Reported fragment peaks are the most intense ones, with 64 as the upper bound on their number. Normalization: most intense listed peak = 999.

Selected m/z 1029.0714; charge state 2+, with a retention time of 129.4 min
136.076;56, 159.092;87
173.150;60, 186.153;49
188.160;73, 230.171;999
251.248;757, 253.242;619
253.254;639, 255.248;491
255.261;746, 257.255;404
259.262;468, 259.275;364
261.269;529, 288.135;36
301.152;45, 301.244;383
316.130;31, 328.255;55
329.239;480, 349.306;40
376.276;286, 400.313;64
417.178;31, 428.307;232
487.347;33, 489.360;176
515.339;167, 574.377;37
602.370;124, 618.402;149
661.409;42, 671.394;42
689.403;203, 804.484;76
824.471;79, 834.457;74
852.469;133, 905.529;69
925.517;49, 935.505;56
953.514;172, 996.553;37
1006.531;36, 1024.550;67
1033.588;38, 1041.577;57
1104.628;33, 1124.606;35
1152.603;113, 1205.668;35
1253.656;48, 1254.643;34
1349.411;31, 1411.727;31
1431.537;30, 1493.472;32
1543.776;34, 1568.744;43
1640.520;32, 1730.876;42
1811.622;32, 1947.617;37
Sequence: (tmt)-VVSSSYTAQTWEIK(tmt)
P(correct): 99%
Formula: C88[13C]8H151N19[15N]2O28 | Monoisotopic mass: 2056.1247 Da | Bonds covered: 13 of 13 | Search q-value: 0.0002 | Protein match: Calnexin (MGAL_10B072032, A0A8B6F1Q0) | Species: Mytilus galloprovincialis | Neutral mass: 2056.128 Da | Stretches of unproven order: none
Peak identities: 136.076 Imm-Y, 159.092 Imm-W, 230.171 cleaved tag, 301.152 internal TAQ, 301.244 a_1, 329.239 b_1, 376.276 y_1, 400.313 a_2, 417.178 internal TWE, 428.307 b_2, 487.347 a_3, 489.360 y_2, 515.339 b_3, 574.377 a_4, 602.370 b_4, 618.402 y_3, 661.409 a_5, 671.394 b_5-18, 689.403 b_5, 804.484 y_4, 824.471 a_6, 834.457 b_6-18, 852.469 b_6, 905.529 y_5, 925.517 a_7, 935.505 b_7-18, 953.514 b_7, 996.553 a_8, 1024.550 b_8, 1033.588 y_6, 1104.628 y_7, 1152.603 b_9, 1205.668 y_8, 1253.656 b_10

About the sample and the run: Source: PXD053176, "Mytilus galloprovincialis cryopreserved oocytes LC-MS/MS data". Sample from Mytilus galloprovincialis. Digested with trypsin. Analysis was carried out on LTQ Orbitrap Elite.